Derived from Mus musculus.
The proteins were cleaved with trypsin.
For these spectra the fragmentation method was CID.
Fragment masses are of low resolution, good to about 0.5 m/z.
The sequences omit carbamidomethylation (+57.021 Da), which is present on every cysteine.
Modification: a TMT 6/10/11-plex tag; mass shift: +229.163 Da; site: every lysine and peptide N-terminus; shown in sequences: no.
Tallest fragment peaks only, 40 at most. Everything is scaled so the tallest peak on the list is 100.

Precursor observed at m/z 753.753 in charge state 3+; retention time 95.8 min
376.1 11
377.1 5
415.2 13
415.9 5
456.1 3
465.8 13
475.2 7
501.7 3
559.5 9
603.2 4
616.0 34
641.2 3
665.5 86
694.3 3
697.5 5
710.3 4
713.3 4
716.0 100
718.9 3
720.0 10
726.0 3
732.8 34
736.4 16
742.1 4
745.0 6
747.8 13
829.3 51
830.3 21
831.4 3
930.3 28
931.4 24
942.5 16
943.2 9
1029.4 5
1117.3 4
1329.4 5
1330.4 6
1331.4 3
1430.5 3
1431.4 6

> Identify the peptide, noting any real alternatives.
WTPVSMADLVTPEQVK
Probability correct: 0.99
Could also be: none

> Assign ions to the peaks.
376.1 is y1; 415.2 is y5^2; 415.9 is b1; 465.8 is y6^2; 475.2 is y2; 559.5 is b8^2; 603.2 is y3; 616.0 is b9^2; 665.5 is b10^2; 713.3 is b4; 716.0 is b11^2; 747.8 is precursor-H2O^3; 829.3 is y5; 830.3 is y5+i; 930.3 is y6; 942.5 is b15^2; 1029.4 is y7; 1117.3 is b8; 1329.4 is b10; 1430.5 is b11

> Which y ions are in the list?
y1, y2, y3, y5, y6 and y7.

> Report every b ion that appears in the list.
b1, b4, b8, b9, b10, b11 and b15.

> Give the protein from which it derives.
Cyclin-G-associated kinase (Gak, Q99KY4), residues 1243 to 1258.